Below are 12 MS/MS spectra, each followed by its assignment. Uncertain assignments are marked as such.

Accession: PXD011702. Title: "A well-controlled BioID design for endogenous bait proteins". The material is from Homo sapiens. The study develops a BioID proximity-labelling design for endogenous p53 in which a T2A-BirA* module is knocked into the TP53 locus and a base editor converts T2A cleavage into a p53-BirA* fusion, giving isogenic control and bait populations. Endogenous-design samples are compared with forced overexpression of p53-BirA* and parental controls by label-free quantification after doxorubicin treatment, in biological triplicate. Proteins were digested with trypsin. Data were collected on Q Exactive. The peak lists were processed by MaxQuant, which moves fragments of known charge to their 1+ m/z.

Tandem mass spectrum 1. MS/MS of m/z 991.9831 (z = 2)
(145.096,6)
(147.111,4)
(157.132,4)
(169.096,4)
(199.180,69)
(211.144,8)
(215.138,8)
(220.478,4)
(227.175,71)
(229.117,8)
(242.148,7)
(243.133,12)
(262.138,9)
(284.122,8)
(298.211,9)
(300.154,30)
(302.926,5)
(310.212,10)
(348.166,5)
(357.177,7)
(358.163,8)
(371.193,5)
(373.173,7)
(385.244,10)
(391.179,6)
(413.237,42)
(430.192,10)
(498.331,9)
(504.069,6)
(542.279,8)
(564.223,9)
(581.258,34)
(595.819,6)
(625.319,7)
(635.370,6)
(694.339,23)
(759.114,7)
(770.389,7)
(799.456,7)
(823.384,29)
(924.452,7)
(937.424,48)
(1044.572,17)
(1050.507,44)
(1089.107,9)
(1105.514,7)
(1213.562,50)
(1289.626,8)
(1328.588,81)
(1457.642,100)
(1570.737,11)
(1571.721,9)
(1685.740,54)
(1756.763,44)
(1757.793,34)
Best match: ILADLEDYLNELW(kyn)EDK - probable
PTMs: oxidation to kynurenine on W13
Chemical formula: C89H135N19O32
Mass error: -0.2 ppm
Explained intensity: 79%
Bonds covered: 14 of 15
Measured neutral mass: 1981.952 Da
Fragment annotation: {"y1": 147.11, "a2": 199.18, "internal-LE-28": 215.14, "b2": 227.18, "internal-DL": 229.12, "internal-LE": 243.13, "y2": 262.14, "b3": 298.21, "internal-LAD": 300.15, "internal-LNE": 357.18, "y3-18": 373.17, "a4": 385.24, "y3": 391.18, "b4": 413.24, "y4-17": 564.22, "y4": 581.26, "y5": 694.34, "b7": 770.39, "y6": 823.38, "y7": 937.42, "y8": 1050.51, "y9": 1213.56, "b11": 1289.63, "y10": 1328.59, "y11": 1457.64, "y12": 1570.74, "y13": 1685.74, "y14": 1756.76}

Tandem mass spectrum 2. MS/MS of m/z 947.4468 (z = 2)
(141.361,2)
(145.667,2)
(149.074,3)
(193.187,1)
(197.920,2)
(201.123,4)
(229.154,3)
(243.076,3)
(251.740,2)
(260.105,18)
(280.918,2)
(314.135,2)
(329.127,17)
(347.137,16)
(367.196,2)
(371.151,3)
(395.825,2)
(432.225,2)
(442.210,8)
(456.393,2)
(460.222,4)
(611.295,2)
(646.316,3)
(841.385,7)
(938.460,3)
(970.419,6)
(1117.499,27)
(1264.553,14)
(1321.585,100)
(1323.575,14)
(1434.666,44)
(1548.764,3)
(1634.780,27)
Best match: MQSLIGFFETEMAAYR - secure
PTMs: none
Chemical formula: C85H128N20O25S2
Mass error: -0.6 ppm
Explained intensity: 86%
Bonds covered: 9 of 15
Protein's organism: Homo sapiens
Measured neutral mass: 1892.879 Da
Fragment annotation: {"internal-SL": 201.12, "b2-17": 243.08, "b2": 260.11, "b3-18": 329.13, "b3": 347.14, "a4": 432.23, "b4-18": 442.21, "b4": 460.22, "y5": 611.30, "y7": 841.39, "y8": 970.42, "y9": 1117.50, "y10": 1264.55, "y11": 1321.59, "y12": 1434.67, "y14": 1634.78}

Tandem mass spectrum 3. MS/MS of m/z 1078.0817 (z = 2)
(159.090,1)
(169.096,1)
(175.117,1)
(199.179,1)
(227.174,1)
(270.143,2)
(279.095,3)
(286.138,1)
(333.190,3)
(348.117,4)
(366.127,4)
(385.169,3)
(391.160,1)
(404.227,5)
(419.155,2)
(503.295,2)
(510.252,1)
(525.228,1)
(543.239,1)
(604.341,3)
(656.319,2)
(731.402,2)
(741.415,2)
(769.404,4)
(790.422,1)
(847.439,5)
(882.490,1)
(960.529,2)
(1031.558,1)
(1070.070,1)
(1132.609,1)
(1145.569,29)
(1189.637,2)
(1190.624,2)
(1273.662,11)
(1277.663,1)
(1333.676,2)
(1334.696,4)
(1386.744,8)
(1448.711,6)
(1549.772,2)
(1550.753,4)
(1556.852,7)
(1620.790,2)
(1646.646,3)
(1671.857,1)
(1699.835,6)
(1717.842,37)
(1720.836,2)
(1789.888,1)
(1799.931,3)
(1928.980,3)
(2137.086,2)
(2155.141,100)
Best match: LLEQDGIIKPWMGGEISLR - secure
PTMs: none
Chemical formula: C97H159N25O28S
Mass error: -0.9 ppm
Explained intensity: 58%
Bonds covered: 9 of 18
Protein's organism: Escherichia coli
Measured neutral mass: 2154.149 Da
Fragment annotation: {"imm(W)": 159.09, "y1": 175.12, "a2": 199.18, "b2": 227.17, "internal-DGI": 286.14, "b6": 656.32, "y7": 731.40, "y13-18^2": 741.42, "b7": 769.40, "b8": 882.49, "y10": 1145.57, "y11": 1273.66, "y12": 1386.74, "y14": 1556.85, "y16": 1799.93, "y17": 1928.98, "prec": 2155.14}

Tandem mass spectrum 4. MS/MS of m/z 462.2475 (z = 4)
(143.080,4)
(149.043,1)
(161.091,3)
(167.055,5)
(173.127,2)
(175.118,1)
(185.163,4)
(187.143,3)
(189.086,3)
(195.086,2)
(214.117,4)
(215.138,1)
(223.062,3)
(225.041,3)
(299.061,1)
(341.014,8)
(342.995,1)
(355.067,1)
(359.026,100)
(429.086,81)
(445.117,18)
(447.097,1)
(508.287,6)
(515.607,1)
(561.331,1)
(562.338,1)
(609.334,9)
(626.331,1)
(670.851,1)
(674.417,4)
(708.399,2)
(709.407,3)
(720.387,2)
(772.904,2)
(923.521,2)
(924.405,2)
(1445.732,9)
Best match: STLVGHDTFTKVKPSAAS - uncertain
Measured neutral mass: 1844.961 Da
Fragment annotation: {"a2": 161.09, "b2": 189.09, "y15^3": 515.61, "y12^2": 626.33, "y15^2": 772.90, "y14": 1445.73}

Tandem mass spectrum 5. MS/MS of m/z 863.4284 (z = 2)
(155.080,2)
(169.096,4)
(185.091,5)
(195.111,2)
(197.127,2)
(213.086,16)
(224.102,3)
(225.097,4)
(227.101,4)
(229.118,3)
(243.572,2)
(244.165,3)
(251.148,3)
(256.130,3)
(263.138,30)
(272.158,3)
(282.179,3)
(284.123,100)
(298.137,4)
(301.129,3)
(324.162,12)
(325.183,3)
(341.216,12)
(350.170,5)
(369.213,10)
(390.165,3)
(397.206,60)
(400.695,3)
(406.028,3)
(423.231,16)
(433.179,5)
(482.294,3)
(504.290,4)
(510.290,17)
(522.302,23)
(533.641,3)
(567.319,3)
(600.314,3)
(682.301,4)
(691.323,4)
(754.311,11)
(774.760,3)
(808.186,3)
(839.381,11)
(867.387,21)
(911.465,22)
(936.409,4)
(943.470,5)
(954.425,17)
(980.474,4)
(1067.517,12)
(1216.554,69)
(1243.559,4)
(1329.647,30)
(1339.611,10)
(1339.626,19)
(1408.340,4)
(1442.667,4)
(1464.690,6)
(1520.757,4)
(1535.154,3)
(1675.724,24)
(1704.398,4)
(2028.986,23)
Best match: DPALIGSETGANHISPF - secure
PTMs: none
Chemical formula: C76H116N20O26
Mass error: +3.1 ppm
Explained intensity: 52%
Bonds covered: 8 of 16
Protein's organism: Homo sapiens
Measured neutral mass: 1724.842 Da
Fragment annotation: {"internal-PA": 169.10, "a2": 185.09, "b2": 213.09, "internal-HI": 251.15, "a3": 256.13, "y2": 263.14, "internal-PAL": 282.18, "b3": 284.12, "y3": 350.17, "a4": 369.21, "b4": 397.21, "a5": 482.29, "b5": 510.29, "y5": 600.31, "y9": 943.47, "y12": 1216.55, "y13": 1329.65}

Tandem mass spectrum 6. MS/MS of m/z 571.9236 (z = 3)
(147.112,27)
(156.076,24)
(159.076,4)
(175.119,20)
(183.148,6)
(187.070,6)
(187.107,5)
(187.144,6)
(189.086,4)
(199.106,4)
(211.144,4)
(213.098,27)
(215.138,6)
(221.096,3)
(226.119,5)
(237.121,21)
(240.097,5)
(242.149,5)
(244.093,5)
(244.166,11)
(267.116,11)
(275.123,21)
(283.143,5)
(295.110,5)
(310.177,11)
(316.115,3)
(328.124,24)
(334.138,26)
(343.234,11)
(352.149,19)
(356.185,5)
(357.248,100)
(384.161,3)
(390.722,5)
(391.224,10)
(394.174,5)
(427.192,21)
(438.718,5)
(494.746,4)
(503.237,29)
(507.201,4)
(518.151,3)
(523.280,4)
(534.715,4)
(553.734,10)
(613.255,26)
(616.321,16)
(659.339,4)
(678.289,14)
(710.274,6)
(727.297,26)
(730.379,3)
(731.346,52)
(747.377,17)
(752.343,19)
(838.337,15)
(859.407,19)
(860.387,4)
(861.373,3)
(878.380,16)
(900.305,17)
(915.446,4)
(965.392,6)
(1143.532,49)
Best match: HHVELDQQNGEVDGH - secure
PTMs: none
Chemical formula: C70H104N24O27
Mass error: -0.8 ppm
Explained intensity: 37%
Bonds covered: 11 of 14
Protein's organism: Homo sapiens
Measured neutral mass: 1712.749 Da
Fragment annotation: {"y1": 156.08, "y2": 213.10, "b2": 275.12, "y3": 328.12, "b3-18": 356.19, "y4": 427.19, "b4": 503.24, "y6": 613.26, "b5": 616.32, "y7-17": 710.27, "y7": 727.30, "b6": 731.35, "y8-17": 838.34, "b7": 859.41, "y9-18": 965.39}

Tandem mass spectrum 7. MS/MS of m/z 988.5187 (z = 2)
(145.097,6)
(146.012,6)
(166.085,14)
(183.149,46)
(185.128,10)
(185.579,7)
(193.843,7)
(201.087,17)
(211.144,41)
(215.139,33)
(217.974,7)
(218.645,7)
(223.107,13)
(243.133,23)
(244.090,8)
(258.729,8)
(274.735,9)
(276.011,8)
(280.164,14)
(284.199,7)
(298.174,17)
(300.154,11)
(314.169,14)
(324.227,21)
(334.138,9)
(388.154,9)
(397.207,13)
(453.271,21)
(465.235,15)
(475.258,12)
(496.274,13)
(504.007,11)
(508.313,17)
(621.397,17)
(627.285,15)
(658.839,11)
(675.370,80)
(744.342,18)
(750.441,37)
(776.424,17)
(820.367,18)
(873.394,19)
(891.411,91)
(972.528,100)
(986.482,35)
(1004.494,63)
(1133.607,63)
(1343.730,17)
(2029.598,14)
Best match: AELATEEFLPVTPILEGF - secure
PTMs: none
Chemical formula: C93H142N18O29
Mass error: +1.9 ppm
Explained intensity: 73%
Bonds covered: 10 of 17
Protein's organism: Homo sapiens
Measured neutral mass: 1975.023 Da
Fragment annotation: {"y1": 166.09, "internal-LP-28": 183.15, "internal-LA": 185.13, "b2": 201.09, "internal-LP": 211.14, "internal-EL-28": 215.14, "y2": 223.11, "internal-EL": 243.13, "internal-PVT-18": 280.16, "internal-PVT": 298.17, "internal-LEG": 300.15, "b3": 314.17, "internal-PIL": 324.23, "y3-18": 334.14, "internal-PILE": 453.27, "y4": 465.24, "internal-PVTPI": 508.31, "internal-PVTPIL": 621.40, "y6": 675.37, "b7": 744.34, "y7": 776.42, "b8-18": 873.39, "b8": 891.41, "y9": 972.53, "b9-18": 986.48, "b9": 1004.49, "y12-18": 1343.73}

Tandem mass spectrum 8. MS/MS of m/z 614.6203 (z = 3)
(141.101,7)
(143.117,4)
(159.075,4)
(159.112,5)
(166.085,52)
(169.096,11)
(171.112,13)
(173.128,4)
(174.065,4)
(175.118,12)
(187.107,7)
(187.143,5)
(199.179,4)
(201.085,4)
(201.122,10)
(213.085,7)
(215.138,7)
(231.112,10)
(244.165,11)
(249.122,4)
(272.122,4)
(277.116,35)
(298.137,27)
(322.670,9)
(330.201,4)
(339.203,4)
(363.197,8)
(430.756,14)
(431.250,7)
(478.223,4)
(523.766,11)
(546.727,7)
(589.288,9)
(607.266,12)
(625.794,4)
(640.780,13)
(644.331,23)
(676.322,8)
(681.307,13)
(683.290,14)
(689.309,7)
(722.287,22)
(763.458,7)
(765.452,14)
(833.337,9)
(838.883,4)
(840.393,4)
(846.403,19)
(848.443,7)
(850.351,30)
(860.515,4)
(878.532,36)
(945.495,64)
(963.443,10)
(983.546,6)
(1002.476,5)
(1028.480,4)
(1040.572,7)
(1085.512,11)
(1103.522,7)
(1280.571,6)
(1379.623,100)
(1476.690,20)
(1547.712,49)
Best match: VSGQGLHEGHTFEPAEF - secure
PTMs: none
Chemical formula: C82H116N22O27
Mass error: +0.6 ppm
Explained intensity: 41%
Bonds covered: 8 of 16
Protein's organism: Homo sapiens
Measured neutral mass: 1840.839 Da
Fragment annotation: {"a2": 159.11, "y1": 166.09, "b2-18": 169.10, "b2": 187.11, "y2-18": 277.12, "internal-EPA": 298.14, "b12^2": 625.79, "b13-18^2": 681.31, "b16^2": 838.88, "y7": 840.39, "b10": 1002.48, "b11-18": 1085.51, "b11": 1103.52, "b13": 1379.62, "b14": 1476.69, "b15": 1547.71}

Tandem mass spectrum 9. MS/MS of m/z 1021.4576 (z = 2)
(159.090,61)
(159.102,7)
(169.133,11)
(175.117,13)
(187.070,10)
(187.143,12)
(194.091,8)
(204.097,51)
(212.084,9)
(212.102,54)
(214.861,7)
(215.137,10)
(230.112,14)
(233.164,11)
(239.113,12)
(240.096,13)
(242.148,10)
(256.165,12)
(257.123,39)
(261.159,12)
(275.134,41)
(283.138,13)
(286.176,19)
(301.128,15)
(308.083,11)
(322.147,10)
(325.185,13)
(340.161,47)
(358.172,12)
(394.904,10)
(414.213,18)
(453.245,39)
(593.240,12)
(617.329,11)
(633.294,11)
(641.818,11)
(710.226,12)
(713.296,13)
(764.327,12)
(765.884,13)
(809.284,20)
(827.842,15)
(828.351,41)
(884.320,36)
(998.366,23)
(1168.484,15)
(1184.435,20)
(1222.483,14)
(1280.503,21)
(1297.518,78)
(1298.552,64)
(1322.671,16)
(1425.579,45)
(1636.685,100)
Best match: VC(gsh)NYVNWIQQTIAAN - probable
PTMs: glutathionylation on C2
Chemical formula: C87H132N24O29S2
Mass error: -1.3 ppm
Explained intensity: 62%
Bonds covered: 7 of 14
Protein's organism: Sus scrofa
Measured neutral mass: 2040.901 Da
Fragment annotation: {"imm(W)": 159.09, "y2-17": 187.07, "internal-TI-28": 187.14, "y2": 204.10, "internal-QT-18": 212.10, "internal-TI": 215.14, "internal-QT": 230.11, "internal-IQ": 242.15, "internal-IAA": 256.17, "y3-18": 257.12, "y3": 275.13, "internal-TIA": 286.18, "internal-NW": 301.13, "internal-QQT-18": 340.16, "internal-QQT": 358.17, "internal-NWI": 414.21, "y6": 617.33, "b5": 884.32, "b6": 998.37, "b7": 1184.44, "b8-17": 1280.50, "b8": 1297.52, "b9": 1425.58, "b11-18": 1636.69}

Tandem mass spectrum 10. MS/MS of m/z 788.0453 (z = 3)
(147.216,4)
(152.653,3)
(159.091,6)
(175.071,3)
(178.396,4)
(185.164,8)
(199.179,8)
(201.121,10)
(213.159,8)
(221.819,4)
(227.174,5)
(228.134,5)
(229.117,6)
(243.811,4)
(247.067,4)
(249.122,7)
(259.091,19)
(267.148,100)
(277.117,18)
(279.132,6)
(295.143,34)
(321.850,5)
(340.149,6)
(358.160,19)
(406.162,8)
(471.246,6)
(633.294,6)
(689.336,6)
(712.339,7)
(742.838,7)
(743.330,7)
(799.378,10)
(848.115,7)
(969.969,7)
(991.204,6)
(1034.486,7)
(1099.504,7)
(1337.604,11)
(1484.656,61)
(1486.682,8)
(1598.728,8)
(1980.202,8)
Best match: FFEEVLLFEDELHDHGVSSL - probable
PTMs: none
Chemical formula: C109H156N24O35
Mass error: -1.0 ppm
Explained intensity: 76%
Bonds covered: 5 of 19
Protein's organism: Homo sapiens
Measured neutral mass: 2361.114 Da
Fragment annotation: {"internal-SS": 175.07, "internal-VL-28": 185.16, "internal-LL-28": 199.18, "y2-18": 201.12, "internal-VL": 213.16, "internal-LL": 227.17, "internal-EV": 229.12, "internal-FE-28": 249.12, "internal-EE": 259.09, "a2": 267.15, "internal-FE": 277.12, "b2": 295.14, "internal-EEV-18": 340.15, "internal-EEV": 358.16, "internal-FEE": 406.16, "internal-EEVL": 471.25, "y13^2": 742.84, "y14^2": 799.38, "y17^2": 969.97, "y18^2": 1034.49, "y12": 1337.60, "y13": 1484.66}

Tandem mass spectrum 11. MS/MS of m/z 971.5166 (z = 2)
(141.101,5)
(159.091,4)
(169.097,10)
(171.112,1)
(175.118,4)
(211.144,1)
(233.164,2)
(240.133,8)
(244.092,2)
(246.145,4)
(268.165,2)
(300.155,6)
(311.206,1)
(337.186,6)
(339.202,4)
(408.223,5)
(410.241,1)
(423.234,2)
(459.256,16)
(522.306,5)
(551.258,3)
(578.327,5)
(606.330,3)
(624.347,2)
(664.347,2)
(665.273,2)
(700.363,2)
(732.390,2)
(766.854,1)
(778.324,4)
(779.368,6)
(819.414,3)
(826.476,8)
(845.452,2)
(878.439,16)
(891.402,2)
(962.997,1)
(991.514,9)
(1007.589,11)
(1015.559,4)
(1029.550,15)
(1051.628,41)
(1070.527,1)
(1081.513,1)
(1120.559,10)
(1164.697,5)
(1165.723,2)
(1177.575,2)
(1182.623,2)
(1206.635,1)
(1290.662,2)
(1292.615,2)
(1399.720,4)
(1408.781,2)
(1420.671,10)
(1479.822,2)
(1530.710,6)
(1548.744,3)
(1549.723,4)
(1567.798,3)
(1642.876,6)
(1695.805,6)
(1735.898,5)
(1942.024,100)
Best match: ALDYADELPKPEQLAIR - probable
PTMs: none
Chemical formula: C87H140N22O28
Mass error: -1.1 ppm
Explained intensity: 44%
Bonds covered: 7 of 16
Protein's organism: Homo sapiens
Measured neutral mass: 1941.019 Da
Fragment annotation: {"y1": 175.12, "b3": 300.16, "b7": 778.32, "b15-17^2": 819.41, "y7": 826.48, "b8": 891.40, "prec-17^2": 963.00, "y9": 1051.63, "y10": 1164.70, "y12": 1408.78, "y13": 1479.82, "y14": 1642.88, "prec": 1942.02}

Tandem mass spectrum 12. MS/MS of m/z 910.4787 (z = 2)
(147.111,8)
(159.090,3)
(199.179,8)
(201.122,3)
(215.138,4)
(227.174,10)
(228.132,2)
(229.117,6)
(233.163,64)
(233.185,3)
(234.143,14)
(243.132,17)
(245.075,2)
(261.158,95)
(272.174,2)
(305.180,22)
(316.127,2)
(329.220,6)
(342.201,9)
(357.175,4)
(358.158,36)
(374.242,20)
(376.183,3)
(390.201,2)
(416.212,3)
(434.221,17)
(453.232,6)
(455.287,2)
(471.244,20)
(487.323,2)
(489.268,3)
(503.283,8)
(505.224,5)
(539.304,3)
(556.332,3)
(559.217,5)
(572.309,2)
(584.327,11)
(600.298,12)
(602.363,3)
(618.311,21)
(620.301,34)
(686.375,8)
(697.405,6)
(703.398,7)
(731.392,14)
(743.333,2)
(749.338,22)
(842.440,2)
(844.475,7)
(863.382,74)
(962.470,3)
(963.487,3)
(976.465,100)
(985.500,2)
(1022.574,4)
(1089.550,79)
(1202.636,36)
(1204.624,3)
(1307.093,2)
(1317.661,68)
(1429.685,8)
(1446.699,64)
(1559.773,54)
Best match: FLLEDLLLNEWEASK - secure
PTMs: none
Chemical formula: C85H130N18O26
Mass error: +1.4 ppm
Explained intensity: 91%
Bonds covered: 13 of 14
Protein's organism: Homo sapiens
Measured neutral mass: 1818.943 Da
Fragment annotation: {"y1": 147.11, "imm(W)": 159.09, "internal-LL-28": 199.18, "internal-DL-28": 201.12, "internal-LE-28": 215.14, "internal-LL": 227.17, "internal-LN": 228.13, "internal-DL": 229.12, "a2": 233.16, "y2": 234.14, "internal-LE": 243.13, "internal-ED": 245.08, "b2": 261.16, "y3": 305.18, "internal-EW": 316.13, "internal-DLL": 342.20, "internal-LNE": 357.18, "internal-LED": 358.16, "b3": 374.24, "y4-18": 416.21, "y4": 434.22, "internal-LLED": 471.24, "b4": 503.28, "b5-18": 600.30, "b5": 618.31, "y5": 620.30, "a6": 703.40, "b6": 731.39, "y6": 749.34, "b7": 844.48, "y7": 863.38, "y8": 976.47, "y9": 1089.55, "y10": 1202.64, "y11": 1317.66, "y12-17": 1429.69, "y12": 1446.70, "y13": 1559.77}